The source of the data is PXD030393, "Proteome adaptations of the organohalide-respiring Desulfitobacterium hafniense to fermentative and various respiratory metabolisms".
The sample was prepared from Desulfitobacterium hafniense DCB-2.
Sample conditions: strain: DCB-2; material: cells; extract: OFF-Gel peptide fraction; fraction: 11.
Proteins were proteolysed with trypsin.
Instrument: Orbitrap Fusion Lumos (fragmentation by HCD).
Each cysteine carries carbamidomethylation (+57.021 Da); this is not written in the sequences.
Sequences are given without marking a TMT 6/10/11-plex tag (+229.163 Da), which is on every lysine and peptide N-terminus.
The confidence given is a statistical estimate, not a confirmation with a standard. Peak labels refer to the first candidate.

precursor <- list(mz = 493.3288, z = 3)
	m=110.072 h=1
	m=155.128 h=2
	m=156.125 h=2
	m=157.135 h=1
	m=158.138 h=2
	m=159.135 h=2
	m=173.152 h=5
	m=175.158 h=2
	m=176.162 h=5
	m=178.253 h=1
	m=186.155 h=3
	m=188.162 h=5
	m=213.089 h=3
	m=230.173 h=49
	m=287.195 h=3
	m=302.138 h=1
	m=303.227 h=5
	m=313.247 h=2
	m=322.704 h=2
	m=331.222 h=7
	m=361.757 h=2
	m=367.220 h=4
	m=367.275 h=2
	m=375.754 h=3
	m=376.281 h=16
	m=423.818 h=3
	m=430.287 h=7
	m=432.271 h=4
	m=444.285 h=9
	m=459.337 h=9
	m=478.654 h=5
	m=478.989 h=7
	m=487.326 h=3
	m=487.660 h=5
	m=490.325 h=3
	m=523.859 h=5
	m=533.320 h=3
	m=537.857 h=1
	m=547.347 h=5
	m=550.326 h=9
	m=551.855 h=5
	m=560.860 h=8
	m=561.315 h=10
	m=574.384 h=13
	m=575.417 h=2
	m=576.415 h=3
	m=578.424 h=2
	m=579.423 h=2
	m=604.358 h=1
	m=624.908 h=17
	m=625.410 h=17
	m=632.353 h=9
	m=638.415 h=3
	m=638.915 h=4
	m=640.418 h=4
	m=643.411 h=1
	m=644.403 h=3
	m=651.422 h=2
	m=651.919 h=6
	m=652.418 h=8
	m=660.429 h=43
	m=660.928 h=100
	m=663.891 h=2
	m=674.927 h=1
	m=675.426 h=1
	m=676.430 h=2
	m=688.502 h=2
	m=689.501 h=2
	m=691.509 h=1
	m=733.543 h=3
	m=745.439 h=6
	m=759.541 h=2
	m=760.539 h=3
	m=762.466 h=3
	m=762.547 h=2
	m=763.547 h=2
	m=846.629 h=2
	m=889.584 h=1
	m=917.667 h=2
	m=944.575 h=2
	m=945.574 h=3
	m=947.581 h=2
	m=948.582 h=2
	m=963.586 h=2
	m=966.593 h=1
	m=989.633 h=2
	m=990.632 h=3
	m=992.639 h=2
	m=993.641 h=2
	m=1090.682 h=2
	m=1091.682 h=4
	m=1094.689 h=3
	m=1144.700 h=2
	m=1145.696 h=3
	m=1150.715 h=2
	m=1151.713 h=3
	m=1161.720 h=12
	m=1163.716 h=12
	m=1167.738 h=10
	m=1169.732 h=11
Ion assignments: y1 +K = 376.281; y2 +K = 733.543; y2²⁺ = 367.275; y3 +L = 846.629; y3²⁺ = 423.818; y4 +A = 917.667; y4²⁺ = 459.337; y5²⁺ +E = 523.859; y6²⁺ +T = 574.384; b1 +T = 331.222; b2 +T = 432.271; b3 +E = 561.315; b4 +A = 632.353; b5 +L = 745.439; b6²⁺ +K = 551.855; a1 = 303.227; a3 = 533.320; a4 = 604.358; parent-H2O³⁺ = 487.326; whole tag = 230.173; parent-H2O³⁺ isotope = 487.660
Best hit: TTEALKK
Chance of being right: 98%
Also possible: none
Mods: only the fixed ones
Theoretical neutral mass: 1476.9484 Da
Precursor error: +10.9 ppm
Protein match: Cell divisionFtsK/SpoIIIE (Dhaf_2954, B8FYQ4)
Taxon: Desulfitobacterium hafniense